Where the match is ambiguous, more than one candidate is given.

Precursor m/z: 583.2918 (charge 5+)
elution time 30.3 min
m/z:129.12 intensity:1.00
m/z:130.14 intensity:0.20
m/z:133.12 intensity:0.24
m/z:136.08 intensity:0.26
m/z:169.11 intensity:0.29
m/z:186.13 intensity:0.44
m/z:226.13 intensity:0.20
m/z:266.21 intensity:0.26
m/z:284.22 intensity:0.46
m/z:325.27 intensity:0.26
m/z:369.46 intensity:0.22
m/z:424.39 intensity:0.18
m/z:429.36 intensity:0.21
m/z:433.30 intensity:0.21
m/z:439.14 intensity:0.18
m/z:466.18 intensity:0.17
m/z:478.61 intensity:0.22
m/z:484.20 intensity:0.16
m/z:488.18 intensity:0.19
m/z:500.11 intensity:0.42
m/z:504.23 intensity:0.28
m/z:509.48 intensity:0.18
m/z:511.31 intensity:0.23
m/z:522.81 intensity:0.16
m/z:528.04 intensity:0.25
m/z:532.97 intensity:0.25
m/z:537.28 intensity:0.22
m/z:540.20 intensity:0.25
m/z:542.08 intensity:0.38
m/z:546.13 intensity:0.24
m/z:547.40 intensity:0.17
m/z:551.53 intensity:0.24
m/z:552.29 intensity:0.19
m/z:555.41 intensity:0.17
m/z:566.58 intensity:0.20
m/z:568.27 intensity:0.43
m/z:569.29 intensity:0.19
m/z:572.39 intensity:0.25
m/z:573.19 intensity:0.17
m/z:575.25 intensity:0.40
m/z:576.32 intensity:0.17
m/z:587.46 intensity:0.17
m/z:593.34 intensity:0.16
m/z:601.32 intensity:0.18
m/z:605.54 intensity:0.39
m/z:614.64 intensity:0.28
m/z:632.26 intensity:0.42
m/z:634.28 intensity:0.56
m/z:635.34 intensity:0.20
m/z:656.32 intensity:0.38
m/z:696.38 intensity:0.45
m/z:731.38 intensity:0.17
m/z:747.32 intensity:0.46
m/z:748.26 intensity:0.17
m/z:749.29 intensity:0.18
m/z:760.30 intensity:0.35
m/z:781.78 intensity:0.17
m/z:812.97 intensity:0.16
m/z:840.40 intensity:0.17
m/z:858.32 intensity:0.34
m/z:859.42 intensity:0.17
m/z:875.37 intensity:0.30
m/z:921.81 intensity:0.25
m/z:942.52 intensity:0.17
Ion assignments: 129.12 is a1 or y1-H2O, 634.28 is y4, 747.32 is y5, 284.22 is y2, 632.26 is b6, 575.25 is b5, 760.30 is b7, 875.37 is y6, 504.23 is b4, 537.28 is b10++, 429.36 is b8++, 635.34 is y4 13C, 601.32 is b11++, 840.40 is b8-NH3, 748.26 is y5 13C, 576.32 is b5 13C, 812.97 is b15++
Peptide candidates:
#1 RM[Oxidation]EAAGKPTDKPNLVC[Carbamidomethyl]GPVQIC[Carbamidomethyl]W[Trp->Kynurenin]HK (fairly confident)
PTMs: oxidation on M2, carbamidomethylation on C16, carbamidomethylation on C22 and oxidation to kynurenine on W23
Formula: C124H202N38O37S3
Theoretical neutral mass: 2911.4255 Da
Precursor mass error: -1.0 ppm
Explained intensity: 33%
Bonds covered: 12 of 24
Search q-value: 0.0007
Observed mass: 2911.423 Da
Order taken from the database: R1-A4, T9-D10, P12-V15, C16-V19, C22-W23, H24-K25

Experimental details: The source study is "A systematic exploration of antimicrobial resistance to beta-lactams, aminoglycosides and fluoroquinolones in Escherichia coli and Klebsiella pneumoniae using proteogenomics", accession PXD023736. organism=Escherichia coli. Conditions of this sample: material: cell pellet; medium: Mueller-Hinton II broth; time: overnight culture. The peptides result from digestion with trypsin. Note that the data were acquired on Orbitrap Fusion Lumos with HCD fragmentation. Expect fragment mass errors of up to 0.5 m/z.